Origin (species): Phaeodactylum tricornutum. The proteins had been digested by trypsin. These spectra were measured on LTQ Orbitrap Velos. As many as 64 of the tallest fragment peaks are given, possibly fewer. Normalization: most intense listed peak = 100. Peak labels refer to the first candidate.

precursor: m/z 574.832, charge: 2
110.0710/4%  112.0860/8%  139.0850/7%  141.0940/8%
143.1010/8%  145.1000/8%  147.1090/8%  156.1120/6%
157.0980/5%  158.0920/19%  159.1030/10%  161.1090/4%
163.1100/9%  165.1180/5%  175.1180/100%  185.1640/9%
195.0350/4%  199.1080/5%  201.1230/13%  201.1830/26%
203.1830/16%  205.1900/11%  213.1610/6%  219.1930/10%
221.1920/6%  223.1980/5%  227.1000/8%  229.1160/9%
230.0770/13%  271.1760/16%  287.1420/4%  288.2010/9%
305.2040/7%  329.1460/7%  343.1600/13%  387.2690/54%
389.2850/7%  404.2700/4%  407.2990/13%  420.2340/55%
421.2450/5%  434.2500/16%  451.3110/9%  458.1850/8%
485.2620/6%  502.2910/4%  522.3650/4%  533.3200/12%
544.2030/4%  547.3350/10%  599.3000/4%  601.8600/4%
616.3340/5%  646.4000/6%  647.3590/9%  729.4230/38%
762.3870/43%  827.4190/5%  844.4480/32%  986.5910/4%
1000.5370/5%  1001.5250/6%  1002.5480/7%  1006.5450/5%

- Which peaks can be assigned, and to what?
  {"y1": 175.1180, "y2": 288.2010, "y3": 387.2690, "y4": 502.2910, "y5": 616.3340, "y6": 729.4230, "b1": 420.2340, "b2": 533.3200, "b3": 647.3590, "b4": 762.3870, "y1-NH3": 158.0920, "y2-NH3": 271.1760, "y4-NH3": 485.2620, "y5-NH3": 599.3000, "internal ND": 230.0770, "internal IND": 343.1600, "immonium R-NH3": 112.0860}

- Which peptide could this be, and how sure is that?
  (itraq8)-DINDVLR
Assignment confidence: 0.99
Next best: none in contention

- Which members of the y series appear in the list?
  y1, y2, y3, y4, y5 and y6.

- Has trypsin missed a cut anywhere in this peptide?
  Zero missed sites.

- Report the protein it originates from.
  cGMP-dependent protein kinase (PHATRDRAFT_3120, B7FQ87), residues 126 to 132.

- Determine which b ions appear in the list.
  b1, b2, b3 and b4.